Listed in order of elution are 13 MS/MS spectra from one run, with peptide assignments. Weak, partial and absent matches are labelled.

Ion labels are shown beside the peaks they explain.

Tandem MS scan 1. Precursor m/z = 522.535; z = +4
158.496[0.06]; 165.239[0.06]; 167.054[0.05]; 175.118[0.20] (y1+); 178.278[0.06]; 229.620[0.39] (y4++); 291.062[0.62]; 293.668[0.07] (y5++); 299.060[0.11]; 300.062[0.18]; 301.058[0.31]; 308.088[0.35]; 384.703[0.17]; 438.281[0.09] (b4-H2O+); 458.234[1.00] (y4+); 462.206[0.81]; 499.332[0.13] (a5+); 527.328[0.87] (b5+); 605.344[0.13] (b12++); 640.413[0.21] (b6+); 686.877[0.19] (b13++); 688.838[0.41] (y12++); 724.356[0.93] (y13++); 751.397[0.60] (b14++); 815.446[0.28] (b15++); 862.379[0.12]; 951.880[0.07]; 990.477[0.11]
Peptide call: RLVSAIAGGRPMYEKPADR
Probability: 0.90

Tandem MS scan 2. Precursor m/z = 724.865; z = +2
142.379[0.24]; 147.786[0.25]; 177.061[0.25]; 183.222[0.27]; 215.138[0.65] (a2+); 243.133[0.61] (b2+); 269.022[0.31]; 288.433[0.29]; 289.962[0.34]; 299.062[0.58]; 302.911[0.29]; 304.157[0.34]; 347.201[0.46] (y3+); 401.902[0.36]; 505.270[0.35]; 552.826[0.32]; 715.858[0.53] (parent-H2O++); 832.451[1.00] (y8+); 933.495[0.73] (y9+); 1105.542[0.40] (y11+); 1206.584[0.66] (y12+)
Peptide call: IETGDTGDTVITAR
Probability: 0.90

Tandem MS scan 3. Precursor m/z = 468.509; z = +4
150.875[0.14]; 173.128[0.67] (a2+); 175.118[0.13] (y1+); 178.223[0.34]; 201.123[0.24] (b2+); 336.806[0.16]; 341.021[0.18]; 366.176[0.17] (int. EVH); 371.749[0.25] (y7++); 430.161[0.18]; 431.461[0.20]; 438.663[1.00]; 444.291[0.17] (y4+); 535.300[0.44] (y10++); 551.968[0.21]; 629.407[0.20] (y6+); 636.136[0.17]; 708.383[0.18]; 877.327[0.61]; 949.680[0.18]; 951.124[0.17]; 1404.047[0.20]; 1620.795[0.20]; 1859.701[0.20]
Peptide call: TVEVHVHPDDLGKVIGR
Probability: 0.90

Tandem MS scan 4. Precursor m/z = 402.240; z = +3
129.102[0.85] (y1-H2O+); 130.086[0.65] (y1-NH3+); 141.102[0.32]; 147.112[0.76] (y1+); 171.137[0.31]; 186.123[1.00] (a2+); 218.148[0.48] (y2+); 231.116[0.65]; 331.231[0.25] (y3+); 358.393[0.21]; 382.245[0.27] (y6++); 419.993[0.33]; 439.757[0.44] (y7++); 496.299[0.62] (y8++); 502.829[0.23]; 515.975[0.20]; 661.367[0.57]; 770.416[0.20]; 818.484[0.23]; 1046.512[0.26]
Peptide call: NVLDRYILAK
Probability: 0.99

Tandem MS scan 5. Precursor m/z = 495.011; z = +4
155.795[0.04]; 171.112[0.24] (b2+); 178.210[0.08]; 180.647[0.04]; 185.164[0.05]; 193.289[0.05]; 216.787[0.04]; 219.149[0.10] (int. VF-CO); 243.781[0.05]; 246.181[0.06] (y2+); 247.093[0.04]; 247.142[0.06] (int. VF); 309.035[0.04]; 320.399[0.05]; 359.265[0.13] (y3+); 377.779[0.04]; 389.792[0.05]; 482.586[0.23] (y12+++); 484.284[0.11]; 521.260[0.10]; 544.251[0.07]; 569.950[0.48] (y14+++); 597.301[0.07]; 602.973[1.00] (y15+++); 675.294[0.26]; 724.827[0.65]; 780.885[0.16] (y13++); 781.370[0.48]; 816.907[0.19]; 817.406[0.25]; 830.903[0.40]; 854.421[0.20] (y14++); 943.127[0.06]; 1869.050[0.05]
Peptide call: AVVFDDRWASAREDLVK
Probability: 0.90

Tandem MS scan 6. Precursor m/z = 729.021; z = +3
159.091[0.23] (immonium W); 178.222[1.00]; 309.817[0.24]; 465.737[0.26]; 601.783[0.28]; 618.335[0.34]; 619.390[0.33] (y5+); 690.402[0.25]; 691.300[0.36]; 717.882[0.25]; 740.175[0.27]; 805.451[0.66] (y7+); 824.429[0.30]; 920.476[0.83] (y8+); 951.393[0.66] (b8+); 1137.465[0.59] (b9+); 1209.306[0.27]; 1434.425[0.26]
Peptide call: MFDRQSGEWKDGEALFLR
Probability: 0.90

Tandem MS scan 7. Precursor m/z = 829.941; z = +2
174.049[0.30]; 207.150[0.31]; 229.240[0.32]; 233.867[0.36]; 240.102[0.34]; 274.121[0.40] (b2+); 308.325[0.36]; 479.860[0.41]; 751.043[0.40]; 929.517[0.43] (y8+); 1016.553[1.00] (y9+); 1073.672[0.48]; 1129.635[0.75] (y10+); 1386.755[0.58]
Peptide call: IC[Carbamidomethyl]NAALSTPQAIMLR
Probability: 0.90

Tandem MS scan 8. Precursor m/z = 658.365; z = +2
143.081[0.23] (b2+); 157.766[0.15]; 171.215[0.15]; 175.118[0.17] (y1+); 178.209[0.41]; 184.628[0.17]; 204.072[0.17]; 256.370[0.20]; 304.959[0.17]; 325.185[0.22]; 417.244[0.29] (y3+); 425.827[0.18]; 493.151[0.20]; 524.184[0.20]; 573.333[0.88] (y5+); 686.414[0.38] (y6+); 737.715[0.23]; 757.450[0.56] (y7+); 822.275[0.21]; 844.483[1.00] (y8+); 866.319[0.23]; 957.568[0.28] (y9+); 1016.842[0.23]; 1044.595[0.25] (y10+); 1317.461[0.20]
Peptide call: AAESLSALGVELR
Probability: 0.99

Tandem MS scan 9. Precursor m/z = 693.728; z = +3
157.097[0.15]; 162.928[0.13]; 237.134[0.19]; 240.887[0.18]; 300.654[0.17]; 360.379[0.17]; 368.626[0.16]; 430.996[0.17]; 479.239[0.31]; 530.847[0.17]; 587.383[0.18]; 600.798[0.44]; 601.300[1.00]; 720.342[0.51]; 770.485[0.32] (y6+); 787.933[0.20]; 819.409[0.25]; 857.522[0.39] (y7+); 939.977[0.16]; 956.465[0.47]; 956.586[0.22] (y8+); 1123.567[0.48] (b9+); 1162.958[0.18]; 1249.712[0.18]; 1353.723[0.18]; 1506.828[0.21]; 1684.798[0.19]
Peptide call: ILDRLYGYEVSPVLWKK
Probability: 0.60
Competing matches: something unlisted (0.40)

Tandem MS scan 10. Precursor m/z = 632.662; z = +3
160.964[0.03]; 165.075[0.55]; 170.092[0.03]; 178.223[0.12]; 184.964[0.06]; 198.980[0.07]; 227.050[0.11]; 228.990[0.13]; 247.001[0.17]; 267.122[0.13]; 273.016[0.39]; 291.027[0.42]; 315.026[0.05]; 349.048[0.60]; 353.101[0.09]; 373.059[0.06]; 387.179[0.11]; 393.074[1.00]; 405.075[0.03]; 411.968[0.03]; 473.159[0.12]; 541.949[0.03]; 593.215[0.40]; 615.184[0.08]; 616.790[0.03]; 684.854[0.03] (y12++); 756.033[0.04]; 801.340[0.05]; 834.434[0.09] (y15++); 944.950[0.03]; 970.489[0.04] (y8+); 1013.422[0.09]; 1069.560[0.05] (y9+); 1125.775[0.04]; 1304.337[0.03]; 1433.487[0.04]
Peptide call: VEEGIEGLVHISELSER
Probability: 0.90

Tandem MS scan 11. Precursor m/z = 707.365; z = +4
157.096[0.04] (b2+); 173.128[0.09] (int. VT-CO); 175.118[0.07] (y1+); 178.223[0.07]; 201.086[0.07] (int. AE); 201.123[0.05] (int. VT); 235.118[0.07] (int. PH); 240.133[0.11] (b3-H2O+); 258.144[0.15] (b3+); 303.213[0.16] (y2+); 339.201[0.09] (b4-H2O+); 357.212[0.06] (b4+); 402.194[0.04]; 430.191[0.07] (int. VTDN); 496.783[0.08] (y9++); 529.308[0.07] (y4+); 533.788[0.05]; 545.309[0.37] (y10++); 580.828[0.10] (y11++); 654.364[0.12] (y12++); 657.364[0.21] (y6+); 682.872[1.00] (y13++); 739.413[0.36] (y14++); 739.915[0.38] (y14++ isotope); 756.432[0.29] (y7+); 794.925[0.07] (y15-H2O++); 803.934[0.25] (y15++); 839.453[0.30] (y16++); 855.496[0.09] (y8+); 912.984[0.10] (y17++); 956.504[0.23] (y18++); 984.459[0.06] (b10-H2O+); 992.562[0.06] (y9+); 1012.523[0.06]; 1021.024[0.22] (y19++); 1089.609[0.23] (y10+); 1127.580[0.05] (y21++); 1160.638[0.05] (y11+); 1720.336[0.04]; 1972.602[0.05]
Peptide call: GVTVTDNVESFAELGFAPHVVGAPEKR
Probability: 0.99

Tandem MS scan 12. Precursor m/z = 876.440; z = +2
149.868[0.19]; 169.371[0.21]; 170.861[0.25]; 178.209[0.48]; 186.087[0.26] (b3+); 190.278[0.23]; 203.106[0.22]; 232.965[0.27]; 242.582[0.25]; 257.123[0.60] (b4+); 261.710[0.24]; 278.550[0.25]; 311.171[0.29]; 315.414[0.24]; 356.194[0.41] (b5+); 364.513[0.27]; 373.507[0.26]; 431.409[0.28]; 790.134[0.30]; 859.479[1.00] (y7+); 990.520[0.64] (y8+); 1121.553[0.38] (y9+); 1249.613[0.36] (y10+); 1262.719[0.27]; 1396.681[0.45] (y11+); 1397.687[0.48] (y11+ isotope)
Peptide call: GGAAVFQMMGLC[Carbamidomethyl]QILR
Probability: 0.90

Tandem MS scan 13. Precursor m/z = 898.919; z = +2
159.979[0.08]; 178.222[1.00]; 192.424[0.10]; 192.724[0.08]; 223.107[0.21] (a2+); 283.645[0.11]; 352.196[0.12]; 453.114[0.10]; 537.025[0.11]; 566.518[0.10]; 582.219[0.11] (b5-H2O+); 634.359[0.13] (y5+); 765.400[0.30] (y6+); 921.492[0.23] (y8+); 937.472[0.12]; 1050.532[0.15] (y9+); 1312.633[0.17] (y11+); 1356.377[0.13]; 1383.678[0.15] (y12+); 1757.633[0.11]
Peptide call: SYYADFEGVMAFLQR
Probability: 0.90

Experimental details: Source species: Mycolicibacterium smegmatis. The sample: material: cells; genotype: ApeB-FLAG; treatment: anhydrotetracycline induction; dose: 10 ng/mL anhydrotetracycline; time: exponential phase (6 h); medium: Middlebrook 7H9 with 0.2% glycerol and 0.05% Tween 80; extract: anti-FLAG immunoprecipitation eluate. The enzyme used for digestion was trypsin. Acquisition details: instrument Orbitrap Fusion Lumos, fragmentation HCD.